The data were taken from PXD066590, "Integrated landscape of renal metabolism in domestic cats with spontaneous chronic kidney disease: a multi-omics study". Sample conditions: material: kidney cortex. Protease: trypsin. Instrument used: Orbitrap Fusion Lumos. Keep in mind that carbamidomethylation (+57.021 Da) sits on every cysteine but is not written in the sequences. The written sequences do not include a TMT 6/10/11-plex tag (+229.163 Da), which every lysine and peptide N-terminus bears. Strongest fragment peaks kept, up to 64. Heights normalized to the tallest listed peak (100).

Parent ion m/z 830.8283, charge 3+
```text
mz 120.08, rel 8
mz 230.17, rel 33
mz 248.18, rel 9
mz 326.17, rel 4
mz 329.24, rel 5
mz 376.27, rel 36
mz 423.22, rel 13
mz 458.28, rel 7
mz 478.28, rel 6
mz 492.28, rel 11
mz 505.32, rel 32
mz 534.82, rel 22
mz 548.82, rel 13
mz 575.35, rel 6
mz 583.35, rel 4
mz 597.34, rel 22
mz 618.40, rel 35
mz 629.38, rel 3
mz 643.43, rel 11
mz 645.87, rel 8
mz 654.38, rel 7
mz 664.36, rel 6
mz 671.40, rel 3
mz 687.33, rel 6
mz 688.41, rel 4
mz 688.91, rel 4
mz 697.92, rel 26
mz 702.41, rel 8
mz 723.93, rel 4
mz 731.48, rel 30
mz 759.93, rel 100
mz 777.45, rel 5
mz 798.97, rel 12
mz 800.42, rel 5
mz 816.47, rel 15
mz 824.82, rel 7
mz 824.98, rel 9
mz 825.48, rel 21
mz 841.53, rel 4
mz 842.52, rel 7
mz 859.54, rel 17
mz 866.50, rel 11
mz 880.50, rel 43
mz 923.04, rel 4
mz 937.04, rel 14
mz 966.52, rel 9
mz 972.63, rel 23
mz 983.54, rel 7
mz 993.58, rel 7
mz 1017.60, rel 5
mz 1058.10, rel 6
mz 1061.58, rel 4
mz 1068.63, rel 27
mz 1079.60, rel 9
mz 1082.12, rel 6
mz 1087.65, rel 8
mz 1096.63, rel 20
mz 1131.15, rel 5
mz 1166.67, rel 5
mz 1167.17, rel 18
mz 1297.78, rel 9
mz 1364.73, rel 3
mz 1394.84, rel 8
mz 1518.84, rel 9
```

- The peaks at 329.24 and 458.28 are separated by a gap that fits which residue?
  The gap amounts to 129.04; the matching residue is glutamate (E) at residue mass 129.04.

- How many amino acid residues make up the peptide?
  The peptide has 19 residues.

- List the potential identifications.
  VEGRPGASLPPLDLQLLEK
Confidence: confident, 99%

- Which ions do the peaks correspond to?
  230.17	intact tag
326.17	internal-PLD
329.24	b1
376.27	y1
423.22	internal-PPLD
458.28	b2
492.28	b8(2+)
505.32	y2
548.82	b9(2+)
597.34	b10(2+)
618.40	y3
645.87	b11(2+)
654.38	b4-NH3
664.36	internal-PPLDLQ
671.40	b4
688.91	y10-H2O(2+)
697.92	y10(2+)
702.41	b12(2+)
731.48	y4
759.93	b13(2+)
816.47	b14(2+)
824.82	parent-H2O(3+)
824.98	y13-NH3(2+)
841.53	y5-H2O
842.52	y5-NH3
859.54	y5
880.50	b15(2+)
937.04	b16(2+)
966.52	b8-NH3
972.63	y6
983.54	b8
993.58	b17(2+)
1058.10	b18(2+)
1068.63	a9
1079.60	b9-NH3
1087.65	y7
1096.63	b9
1297.78	y9
1394.84	y10
1518.84	b13

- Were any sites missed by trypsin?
  Count: 0.

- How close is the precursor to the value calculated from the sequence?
  Theory gives m/z 830.8280; the error is then +0.3 ppm.

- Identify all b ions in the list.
  b1, b2, b4, b8, b9, b10, b11, b12, b13, b14, b15, b16, b17 and b18.

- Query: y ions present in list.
  y1, y2, y3, y4, y5, y6, y7, y9 and y10.